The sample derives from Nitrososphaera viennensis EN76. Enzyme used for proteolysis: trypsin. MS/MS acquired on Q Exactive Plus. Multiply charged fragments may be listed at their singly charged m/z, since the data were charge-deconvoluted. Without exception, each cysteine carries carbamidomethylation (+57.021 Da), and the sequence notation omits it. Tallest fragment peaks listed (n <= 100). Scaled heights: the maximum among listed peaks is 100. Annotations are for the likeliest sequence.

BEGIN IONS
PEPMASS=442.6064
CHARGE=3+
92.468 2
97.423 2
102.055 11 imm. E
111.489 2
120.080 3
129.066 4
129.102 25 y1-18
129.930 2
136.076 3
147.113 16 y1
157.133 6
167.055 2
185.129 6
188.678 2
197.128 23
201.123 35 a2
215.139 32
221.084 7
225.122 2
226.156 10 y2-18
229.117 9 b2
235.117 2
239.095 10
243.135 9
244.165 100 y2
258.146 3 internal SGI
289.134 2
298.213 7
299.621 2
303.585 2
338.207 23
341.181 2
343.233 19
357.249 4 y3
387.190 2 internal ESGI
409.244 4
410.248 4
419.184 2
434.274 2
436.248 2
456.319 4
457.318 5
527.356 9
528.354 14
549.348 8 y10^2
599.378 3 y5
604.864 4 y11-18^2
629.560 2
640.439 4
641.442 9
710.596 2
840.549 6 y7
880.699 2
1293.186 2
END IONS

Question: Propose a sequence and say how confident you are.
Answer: VESGILKLELPK
Chance of being right: 99%
Competing matches: none

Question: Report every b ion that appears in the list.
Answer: b2.

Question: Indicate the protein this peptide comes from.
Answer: Putative heat-shock protein Hsp20 (hsp20-1, A0A060HLM5), residues 144 to 155.

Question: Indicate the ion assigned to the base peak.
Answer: mz=244.165; ion=y2; description=the last 2 residues (PK), charge 1+

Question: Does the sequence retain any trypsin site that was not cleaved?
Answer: 1, located after K7.